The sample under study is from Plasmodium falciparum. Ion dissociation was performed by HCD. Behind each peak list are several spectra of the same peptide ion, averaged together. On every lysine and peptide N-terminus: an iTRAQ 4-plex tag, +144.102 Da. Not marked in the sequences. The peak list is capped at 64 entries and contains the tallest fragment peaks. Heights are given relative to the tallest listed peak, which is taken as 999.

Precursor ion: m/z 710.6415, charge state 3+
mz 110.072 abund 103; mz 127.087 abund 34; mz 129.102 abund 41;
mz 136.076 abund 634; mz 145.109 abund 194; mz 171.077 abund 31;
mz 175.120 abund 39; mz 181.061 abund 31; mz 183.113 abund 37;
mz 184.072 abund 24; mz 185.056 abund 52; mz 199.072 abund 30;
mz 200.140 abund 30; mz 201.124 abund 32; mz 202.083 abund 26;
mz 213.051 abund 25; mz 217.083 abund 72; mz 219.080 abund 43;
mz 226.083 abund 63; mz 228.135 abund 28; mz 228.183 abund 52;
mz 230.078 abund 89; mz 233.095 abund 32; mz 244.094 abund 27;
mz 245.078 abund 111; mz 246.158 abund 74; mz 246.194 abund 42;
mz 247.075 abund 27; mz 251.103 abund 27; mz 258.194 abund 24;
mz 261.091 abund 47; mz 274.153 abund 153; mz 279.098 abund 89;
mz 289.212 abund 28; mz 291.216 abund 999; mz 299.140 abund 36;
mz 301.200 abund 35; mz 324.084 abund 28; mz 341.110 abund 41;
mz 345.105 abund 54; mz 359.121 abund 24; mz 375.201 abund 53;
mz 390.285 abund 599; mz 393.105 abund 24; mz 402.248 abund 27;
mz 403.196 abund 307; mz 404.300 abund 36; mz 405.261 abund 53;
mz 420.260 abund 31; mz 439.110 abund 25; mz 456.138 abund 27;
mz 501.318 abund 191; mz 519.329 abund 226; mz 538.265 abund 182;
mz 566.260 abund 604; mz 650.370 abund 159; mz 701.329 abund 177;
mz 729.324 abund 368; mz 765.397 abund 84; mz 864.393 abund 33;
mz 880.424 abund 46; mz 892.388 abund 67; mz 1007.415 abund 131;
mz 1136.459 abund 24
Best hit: EEYYYDENDDMEVK (almost certain)
Mods: only the fixed ones; Chemical formula: C87[13C]6H132N18[15N]2O35S; Monoisotopic mass: 2128.9027 Da; Matched intensity: 86%; Protein: Merozoite surface protein 9 (MSP9, Q8I5D2); Residues the ladder does not order: none
Assignments: {"136.076": "immonium Y", "145.109": "cleaved tag", "202.083": "int(ND-CO)", "217.083": "int(DE-CO)", "219.080": "int(DM-CO)", "226.083": "int(EN-H2O)", "230.078": "int(ND)", "233.095": "int(ME-CO)", "244.094": "int(EN)", "245.078": "int(DE)", "246.158": "a1", "247.075": "int(DM)", "251.103": "int(YD-CO)", "261.091": "int(ME)", "274.153": "b1", "279.098": "int(YD)", "291.216": "y1", "341.110": "int(DEN-H2O)", "345.105": "int(NDD)", "359.121": "int(DEN)", "375.201": "a2", "390.285": "y2", "403.196": "b2", "501.318": "y3-H2O", "519.329": "y3", "538.265": "a3", "566.260": "b3", "650.370": "y4", "701.329": "a4", "729.324": "b4", "765.397": "y5", "864.393": "a5", "880.424": "y6", "892.388": "b5", "1007.415": "b6", "1136.459": "b7"}